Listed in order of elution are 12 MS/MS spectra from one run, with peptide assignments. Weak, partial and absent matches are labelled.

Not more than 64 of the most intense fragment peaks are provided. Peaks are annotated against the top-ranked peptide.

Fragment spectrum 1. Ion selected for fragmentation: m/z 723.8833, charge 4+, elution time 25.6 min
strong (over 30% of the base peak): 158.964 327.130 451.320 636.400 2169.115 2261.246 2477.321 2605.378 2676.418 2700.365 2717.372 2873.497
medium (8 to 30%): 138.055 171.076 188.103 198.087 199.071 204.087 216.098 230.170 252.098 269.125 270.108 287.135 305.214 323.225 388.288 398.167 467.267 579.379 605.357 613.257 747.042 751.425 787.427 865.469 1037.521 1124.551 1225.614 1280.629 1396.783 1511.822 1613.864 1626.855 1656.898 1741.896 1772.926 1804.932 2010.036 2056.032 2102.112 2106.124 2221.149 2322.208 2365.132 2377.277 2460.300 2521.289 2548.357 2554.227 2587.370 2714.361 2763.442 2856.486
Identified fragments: none
Assignment: unidentified

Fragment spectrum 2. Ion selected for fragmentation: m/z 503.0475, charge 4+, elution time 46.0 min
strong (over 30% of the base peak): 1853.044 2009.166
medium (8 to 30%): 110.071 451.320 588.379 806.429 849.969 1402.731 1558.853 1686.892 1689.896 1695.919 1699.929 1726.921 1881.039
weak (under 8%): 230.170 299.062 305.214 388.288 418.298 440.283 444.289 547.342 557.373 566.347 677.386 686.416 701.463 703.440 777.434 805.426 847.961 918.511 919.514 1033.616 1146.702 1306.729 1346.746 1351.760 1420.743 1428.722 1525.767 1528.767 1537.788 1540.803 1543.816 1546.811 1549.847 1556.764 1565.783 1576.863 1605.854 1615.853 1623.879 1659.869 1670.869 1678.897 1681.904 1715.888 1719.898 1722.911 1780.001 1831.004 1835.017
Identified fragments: 451.320 -> y1 +K[TMTpro], 566.347 -> y2 +D, 1306.729 -> y8, 703.440 -> b3 +[TMTpro]-RLE, 1558.853 -> b10, 557.373 -> b2-17, 686.416 -> b3-17, 2009.166 -> prec, 305.214 -> cleaved tag
Assignment: [TMTpro]-RLEWLAQIEDK[TMTpro]
Posterior probability: 55%
Next best: another sequence or form - 45%

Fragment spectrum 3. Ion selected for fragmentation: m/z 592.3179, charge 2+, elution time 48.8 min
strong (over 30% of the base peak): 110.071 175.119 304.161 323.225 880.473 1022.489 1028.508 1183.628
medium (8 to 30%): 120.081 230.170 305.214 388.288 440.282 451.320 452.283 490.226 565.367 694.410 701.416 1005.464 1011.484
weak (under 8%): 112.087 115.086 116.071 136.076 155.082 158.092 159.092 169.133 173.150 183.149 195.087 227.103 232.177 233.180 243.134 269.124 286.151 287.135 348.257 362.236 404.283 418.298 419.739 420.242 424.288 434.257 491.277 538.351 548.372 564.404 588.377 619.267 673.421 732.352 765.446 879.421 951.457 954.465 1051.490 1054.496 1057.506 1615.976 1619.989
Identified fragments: 175.119 -> y1 +R, 304.161 -> y2 +E, 490.226 -> y4 +AD, 619.267 -> y5 +E, 732.352 -> y6 +L, 452.283 -> b1 +[TMTpro]-F, 565.367 -> b2 +L, 694.410 -> b3 +E, 765.446 -> b4 +A, 880.473 -> b5 +D, 158.092 -> y1-17, 286.151 -> y2-18, 287.135 -> y2-17, 424.288 -> a1, 1183.628 -> prec, 112.087 -> imm R-17, 120.081 -> imm F, 305.214 -> cleaved tag
Assignment: [TMTpro]-FLEADER
Posterior probability: 85%
Next best: another sequence or form - 15%

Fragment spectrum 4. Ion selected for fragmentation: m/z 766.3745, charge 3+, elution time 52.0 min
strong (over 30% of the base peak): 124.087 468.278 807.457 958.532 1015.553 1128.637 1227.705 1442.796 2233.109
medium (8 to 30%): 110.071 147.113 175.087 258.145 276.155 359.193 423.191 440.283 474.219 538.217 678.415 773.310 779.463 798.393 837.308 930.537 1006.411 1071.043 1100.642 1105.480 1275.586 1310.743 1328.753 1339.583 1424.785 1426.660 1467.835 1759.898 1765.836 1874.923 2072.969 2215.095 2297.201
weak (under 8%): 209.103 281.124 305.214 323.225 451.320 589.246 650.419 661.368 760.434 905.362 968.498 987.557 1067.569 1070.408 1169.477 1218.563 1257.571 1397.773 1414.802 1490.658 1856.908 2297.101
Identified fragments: none
Assignment: no reliable match

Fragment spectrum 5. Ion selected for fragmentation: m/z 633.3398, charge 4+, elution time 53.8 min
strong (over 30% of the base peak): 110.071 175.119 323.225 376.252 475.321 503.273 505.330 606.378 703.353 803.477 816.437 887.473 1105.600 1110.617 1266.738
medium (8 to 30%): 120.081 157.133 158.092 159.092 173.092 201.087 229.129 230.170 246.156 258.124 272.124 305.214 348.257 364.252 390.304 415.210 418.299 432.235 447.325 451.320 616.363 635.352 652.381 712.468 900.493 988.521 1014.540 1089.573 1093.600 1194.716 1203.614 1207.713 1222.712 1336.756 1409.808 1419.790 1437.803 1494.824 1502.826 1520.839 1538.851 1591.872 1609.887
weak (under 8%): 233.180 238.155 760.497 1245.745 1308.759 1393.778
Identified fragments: none
Assignment: unassigned

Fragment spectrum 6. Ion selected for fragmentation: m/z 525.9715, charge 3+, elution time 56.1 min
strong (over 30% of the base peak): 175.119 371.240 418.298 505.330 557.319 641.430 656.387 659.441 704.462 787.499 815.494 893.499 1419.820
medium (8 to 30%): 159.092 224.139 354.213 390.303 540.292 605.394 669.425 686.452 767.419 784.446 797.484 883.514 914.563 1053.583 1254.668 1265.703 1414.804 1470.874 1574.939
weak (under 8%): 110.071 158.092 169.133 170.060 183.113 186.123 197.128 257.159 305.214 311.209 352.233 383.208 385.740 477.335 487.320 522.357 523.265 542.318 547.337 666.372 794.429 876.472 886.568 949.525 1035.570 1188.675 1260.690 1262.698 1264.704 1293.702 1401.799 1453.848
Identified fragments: none
Assignment: not identified

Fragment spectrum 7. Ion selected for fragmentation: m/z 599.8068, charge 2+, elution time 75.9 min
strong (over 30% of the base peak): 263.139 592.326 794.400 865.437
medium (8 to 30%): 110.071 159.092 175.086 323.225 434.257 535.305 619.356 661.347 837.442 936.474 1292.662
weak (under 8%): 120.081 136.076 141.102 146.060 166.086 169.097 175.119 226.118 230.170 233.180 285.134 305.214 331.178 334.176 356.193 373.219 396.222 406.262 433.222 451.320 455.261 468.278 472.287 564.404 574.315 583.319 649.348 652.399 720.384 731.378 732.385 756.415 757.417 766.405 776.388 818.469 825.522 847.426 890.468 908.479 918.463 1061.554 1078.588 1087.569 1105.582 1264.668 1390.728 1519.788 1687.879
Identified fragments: none
Assignment: no peptide assigned

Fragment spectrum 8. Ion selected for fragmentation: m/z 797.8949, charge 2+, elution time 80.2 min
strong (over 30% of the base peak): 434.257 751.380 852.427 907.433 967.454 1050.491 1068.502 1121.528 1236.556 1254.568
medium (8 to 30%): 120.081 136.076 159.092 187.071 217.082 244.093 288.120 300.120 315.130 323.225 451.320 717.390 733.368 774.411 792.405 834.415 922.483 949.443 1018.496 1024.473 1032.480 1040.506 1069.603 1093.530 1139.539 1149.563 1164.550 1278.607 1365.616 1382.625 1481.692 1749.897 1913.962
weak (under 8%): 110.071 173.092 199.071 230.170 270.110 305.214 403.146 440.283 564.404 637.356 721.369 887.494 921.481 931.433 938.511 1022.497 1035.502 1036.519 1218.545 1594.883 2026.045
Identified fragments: 434.257 -> b1 +[TMTpro]-E, 717.390 -> b3 +PW, 774.411 -> b4 +G, 921.481 -> b5 +F, 1149.563 -> b7 +NN, 1278.607 -> b8 +E, 1018.496 -> b6-17, 120.081 -> imm F, 159.092 -> imm W, 305.214 -> cleaved tag
Assignment: [TMTpro]-EPWGFNNEQAV
Posterior probability: 85%
Next best: another sequence or form - 15%

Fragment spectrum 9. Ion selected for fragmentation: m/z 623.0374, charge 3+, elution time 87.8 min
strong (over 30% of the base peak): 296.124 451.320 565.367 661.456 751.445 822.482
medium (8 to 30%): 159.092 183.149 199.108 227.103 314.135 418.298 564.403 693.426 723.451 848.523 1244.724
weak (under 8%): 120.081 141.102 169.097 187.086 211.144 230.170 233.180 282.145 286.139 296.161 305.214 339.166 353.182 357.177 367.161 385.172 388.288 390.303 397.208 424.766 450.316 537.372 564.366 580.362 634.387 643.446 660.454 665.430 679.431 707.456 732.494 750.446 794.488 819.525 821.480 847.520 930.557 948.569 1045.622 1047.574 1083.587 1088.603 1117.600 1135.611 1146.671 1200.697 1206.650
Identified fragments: none
Assignment: unassigned

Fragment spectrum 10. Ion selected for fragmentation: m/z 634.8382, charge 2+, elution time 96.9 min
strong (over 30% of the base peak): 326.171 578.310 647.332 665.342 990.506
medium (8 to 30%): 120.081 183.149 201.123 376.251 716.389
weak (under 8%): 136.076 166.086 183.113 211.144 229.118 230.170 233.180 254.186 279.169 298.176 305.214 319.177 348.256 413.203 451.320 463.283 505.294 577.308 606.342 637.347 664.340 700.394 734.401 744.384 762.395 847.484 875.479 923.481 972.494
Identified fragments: none
Assignment: unidentified

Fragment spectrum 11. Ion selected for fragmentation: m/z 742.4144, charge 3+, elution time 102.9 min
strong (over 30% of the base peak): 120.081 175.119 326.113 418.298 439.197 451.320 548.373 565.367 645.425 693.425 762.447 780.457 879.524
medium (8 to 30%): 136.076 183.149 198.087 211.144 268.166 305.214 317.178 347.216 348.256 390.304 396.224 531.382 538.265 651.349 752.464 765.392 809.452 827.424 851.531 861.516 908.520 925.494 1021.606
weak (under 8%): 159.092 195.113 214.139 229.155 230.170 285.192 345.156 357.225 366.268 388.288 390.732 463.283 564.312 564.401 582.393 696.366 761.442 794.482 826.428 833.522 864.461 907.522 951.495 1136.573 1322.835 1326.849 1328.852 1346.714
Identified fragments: none
Assignment: unidentified

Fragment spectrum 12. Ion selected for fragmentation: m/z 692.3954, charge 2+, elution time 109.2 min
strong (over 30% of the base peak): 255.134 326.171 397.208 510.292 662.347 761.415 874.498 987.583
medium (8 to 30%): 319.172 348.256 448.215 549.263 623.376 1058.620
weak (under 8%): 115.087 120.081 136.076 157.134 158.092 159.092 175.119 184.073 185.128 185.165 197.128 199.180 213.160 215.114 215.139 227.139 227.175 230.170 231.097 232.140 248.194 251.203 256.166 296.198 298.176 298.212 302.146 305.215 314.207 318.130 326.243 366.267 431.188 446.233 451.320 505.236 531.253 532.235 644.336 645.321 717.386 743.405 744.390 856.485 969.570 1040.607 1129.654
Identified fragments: none
Assignment: unknown

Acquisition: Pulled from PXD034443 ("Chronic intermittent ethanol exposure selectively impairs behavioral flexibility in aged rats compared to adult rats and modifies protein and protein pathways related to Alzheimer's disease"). Derived from Rattus norvegicus. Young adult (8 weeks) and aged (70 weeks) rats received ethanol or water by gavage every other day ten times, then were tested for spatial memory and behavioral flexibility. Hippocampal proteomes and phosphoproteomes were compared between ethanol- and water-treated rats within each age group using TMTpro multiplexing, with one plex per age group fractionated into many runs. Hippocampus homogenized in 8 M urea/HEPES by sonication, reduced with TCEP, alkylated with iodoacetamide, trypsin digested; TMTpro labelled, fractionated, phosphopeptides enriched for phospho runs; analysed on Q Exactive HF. The sample: material: hippocampus; time: young adult (8 weeks old at start); tmt mix: ethanol gavage and water gavage rats; fraction: 18. Cleaved with trypsin. The data come from Q Exactive HF.